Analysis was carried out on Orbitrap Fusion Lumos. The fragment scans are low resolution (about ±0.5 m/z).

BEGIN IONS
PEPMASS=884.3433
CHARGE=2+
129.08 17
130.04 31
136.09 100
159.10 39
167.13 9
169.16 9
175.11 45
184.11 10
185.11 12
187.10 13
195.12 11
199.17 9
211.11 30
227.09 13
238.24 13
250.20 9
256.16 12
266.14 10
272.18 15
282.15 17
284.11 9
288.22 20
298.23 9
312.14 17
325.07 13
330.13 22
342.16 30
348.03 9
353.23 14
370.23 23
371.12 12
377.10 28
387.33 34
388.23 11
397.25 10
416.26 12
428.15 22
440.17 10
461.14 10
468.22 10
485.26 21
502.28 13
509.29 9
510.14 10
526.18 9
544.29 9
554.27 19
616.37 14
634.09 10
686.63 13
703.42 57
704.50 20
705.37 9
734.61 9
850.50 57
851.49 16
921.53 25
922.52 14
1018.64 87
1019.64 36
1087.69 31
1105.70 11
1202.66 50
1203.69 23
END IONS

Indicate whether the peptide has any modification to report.
Yes, the following: phosphorylation on S2 and phosphorylation on S5.

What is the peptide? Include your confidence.
NS[Phospho]WDS[Phospho]PAFSNDVIR (almost certain, 99%)

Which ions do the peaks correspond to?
{"y1": 175.11, "y2": 288.22, "y3": 387.33, "y4": 502.28, "y5": 616.37, "y6": 703.42, "y7": 850.50, "y8": 921.53, "y9": 1018.64, "b2": 282.15, "b3": 468.22, "y10-H3PO4": 1087.69, "y10-H3PO4(2+)": 544.29, "y11-H3PO4": 1202.66, "b2-H3PO4": 184.11, "b3-H3PO4": 370.23, "b4-H3PO4": 485.26, "a3": 440.17, "imm(W)": 159.10, "y3 isotope": 388.23, "y6 isotope": 704.50, "y7 isotope": 851.49, "y8 isotope": 922.52, "y9 isotope": 1019.64, "y11-H3PO4 isotope": 1203.69}

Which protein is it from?
IQ motif and SEC7 domain-containing protein 1 (Iqsec1, Q8R0S2), residues 509 to 522.

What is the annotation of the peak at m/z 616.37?
You are looking at y5 at m/z 616.37, which corresponds to the last 5 residues (NDVIR), charge 1+.